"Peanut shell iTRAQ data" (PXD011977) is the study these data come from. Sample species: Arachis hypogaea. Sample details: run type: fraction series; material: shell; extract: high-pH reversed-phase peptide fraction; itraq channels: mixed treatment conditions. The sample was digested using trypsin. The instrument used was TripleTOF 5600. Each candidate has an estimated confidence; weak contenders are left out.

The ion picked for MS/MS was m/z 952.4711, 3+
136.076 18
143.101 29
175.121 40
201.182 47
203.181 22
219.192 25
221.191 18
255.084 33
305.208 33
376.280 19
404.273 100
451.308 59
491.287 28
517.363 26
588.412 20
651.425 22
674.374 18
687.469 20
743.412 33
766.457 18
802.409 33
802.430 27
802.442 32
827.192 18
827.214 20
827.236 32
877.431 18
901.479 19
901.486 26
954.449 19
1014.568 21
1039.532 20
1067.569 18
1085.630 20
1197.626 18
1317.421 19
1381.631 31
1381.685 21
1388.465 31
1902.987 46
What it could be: {"(+304.21)-WDFSNLENAFEEGGVLYEK(+304.21)": "60%"}
Neutral mass: 2854.391 Da
Matched peaks:
136.08  Y immonium
491.29  b1
743.41  y3
954.45  b5
1381.69  b9